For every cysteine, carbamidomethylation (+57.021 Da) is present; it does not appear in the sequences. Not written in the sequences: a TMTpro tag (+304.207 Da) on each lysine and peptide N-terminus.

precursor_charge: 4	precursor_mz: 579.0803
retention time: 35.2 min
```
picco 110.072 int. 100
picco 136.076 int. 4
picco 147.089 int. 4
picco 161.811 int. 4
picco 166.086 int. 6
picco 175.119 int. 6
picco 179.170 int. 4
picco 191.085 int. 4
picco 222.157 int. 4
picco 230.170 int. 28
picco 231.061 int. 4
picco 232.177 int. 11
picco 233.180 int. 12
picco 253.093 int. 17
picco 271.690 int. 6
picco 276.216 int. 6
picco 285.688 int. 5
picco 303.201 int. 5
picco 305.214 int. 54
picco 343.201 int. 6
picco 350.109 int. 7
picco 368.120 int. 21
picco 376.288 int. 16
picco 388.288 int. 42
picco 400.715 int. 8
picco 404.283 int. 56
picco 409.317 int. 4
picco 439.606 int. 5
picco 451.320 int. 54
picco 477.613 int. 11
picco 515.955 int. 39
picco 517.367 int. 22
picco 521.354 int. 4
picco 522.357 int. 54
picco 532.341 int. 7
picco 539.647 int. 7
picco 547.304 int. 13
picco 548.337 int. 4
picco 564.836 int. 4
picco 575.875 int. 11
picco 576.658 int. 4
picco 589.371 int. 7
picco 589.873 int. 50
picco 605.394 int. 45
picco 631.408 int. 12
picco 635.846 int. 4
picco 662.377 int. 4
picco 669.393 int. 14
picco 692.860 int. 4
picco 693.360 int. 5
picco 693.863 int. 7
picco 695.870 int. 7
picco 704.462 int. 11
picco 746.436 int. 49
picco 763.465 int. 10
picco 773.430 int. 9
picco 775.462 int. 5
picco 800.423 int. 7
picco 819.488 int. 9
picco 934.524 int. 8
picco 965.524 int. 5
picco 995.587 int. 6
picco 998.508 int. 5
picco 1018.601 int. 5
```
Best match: VINDKHDDVM[Oxidation]AK
Match probability: 99%
Elemental formula: C82[13C]21H172N20[15N]6O30S
Calculated mass: 2312.2980 Da
Precursor error: -2.6 ppm
Bond coverage: 11 of 11
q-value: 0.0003
Protein match: 26S proteasome non-ATPase regulatory subunit 1 (PSMD1, Q99460)
Location: 716-727
Measured neutral mass: 2312.292 Da
Stretches of unproven order: none
Annotated peaks: immonium H at 110.072; int. DD at 231.061; int. HD at 253.093; tag ion at 305.214; int. HDD at 368.120; a(1)+ at 376.288; b(1)+ at 404.283; y(1)+ at 451.320; b(7)+++ at 477.613; b(8)+++ at 515.955; b(2)+ at 517.367; y(2)+ at 522.357; int. DK at 548.337; b(5)++ at 589.873; y(3)-CH4SO+ at 605.394; b(3)+ at 631.408; int. NDK at 662.377; y(3)+ at 669.393; y(4)-CH4SO+ at 704.462; b(4)+ at 746.436; b(8)++ at 773.430; int. INDK at 775.462; int. DKHD at 800.423; y(5)-CH4SO+ at 819.488; y(6)+ at 998.508

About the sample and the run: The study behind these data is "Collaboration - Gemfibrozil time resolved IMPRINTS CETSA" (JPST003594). The sample was prepared from Homo sapiens. Proteolysis: trypsin. Recorded with HCD fragmentation (instrument: Q Exactive).